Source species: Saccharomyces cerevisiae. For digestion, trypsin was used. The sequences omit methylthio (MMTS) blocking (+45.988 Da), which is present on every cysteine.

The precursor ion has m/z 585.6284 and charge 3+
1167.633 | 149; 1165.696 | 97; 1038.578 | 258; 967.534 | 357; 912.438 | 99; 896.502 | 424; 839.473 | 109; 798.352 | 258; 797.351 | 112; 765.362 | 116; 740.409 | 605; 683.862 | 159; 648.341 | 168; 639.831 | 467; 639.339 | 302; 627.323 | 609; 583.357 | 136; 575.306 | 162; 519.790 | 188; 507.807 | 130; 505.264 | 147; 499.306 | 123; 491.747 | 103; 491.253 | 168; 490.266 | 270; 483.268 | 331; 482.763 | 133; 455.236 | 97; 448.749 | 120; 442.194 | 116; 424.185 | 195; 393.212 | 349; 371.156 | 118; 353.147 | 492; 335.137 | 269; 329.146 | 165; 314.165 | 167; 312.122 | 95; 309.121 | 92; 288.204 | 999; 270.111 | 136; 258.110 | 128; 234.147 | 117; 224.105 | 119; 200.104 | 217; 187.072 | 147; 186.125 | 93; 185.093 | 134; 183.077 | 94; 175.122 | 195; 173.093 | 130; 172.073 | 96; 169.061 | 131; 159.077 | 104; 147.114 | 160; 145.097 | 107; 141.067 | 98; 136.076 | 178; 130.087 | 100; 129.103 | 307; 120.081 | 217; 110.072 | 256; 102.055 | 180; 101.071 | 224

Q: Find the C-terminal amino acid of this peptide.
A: Arginine, i.e. R.

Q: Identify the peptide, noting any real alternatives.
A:
#1 EGTTAQEAAGVIHSDLR [0.99]

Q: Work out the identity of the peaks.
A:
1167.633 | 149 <y11>; 1165.696 | 97 <none>; 1038.578 | 258 <y10>; 967.534 | 357 <y9>; 912.438 | 99 <none>; 896.502 | 424 <y8>; 839.473 | 109 <y7>; 798.352 | 258 <none>; 797.351 | 112 <none>; 765.362 | 116 <none>; 740.409 | 605 <y6>; 683.862 | 159 <y13^2+>; 648.341 | 168 <y12^2+>; 639.831 | 467 <y12-NH3^2+>; 639.339 | 302 <y12-H2O^2+>; 627.323 | 609 <y5>; 583.357 | 136 <none>; 575.306 | 162 <y11-H2O^2+>; 519.790 | 188 <y10^2+>; 507.807 | 130 <none>; 505.264 | 147 <none>; 499.306 | 123 <none>; 491.747 | 103 <none>; 491.253 | 168 <none>; 490.266 | 270 <y4>; 483.268 | 331 <none>; 482.763 | 133 <none>; 455.236 | 97 <none>; 448.749 | 120 <y8^2+>; 442.194 | 116 <b5-H2O>; 424.185 | 195 <none>; 393.212 | 349 <none>; 371.156 | 118 <b4-H2O>; 353.147 | 492 <none>; 335.137 | 269 <none>; 329.146 | 165 <internal-AQE>; 314.165 | 167 <y5^2+>; 312.122 | 95 <none>; 309.121 | 92 <none>; 288.204 | 999 <y2>; 270.111 | 136 <b3-H2O>; 258.110 | 128 <internal-QE>; 234.147 | 117 <none>; 224.105 | 119 <none>; 200.104 | 217 <internal-AQ>; 187.072 | 147 <b2>; 186.125 | 93 <none>; 185.093 | 134 <none>; 183.077 | 94 <none>; 175.122 | 195 <y1>; 173.093 | 130 <internal-TA>; 172.073 | 96 <none>; 169.061 | 131 <b2-H2O>; 159.077 | 104 <a2>; 147.114 | 160 <none>; 145.097 | 107 <internal-TA-CO>; 141.067 | 98 <none>; 136.076 | 178 <none>; 130.087 | 100 <none>; 129.103 | 307 <none>; 120.081 | 217 <none>; 110.072 | 256 <imm H>; 102.055 | 180 <a1>; 101.071 | 224 <imm Q>